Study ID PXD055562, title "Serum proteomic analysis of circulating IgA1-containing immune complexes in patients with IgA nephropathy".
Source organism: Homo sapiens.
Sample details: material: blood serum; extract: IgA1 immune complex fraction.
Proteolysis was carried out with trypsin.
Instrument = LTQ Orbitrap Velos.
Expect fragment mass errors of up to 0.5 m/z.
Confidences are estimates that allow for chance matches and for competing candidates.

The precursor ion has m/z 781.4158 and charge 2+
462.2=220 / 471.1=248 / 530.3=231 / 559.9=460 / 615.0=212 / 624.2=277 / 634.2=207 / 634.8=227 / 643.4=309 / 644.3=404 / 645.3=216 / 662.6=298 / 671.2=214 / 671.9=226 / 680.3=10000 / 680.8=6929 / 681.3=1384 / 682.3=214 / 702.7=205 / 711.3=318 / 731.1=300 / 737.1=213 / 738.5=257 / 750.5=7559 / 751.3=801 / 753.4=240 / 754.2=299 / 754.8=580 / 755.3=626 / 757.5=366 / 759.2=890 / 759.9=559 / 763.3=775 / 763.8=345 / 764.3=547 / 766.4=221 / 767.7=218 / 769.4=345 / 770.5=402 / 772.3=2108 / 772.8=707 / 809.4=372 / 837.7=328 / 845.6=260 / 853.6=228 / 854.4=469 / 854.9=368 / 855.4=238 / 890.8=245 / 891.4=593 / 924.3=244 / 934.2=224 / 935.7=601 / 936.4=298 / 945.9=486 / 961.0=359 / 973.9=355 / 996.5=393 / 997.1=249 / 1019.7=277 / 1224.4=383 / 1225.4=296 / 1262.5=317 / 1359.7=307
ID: TTPPLKDFSLWEK (99%)
Elemental formula: C74H112N16O21 | Theoretical neutral mass: 1560.8188 Da | Precursor error: -1.1 ppm | Intensity explained: 27% | Bonds covered: 3 of 12 | Organism: Homo sapiens | Neutral mass: 1560.817 Da | Specificity: one end was not made by the enzyme | Order not shown by the fragments: P3-D7, F8-L10, W11-K13
Peak labels:
ion	m/z
y3	462.2
y11^2	680.3
b7	753.4
prec-H2O^2	772.3
y6	809.4
y11	1359.7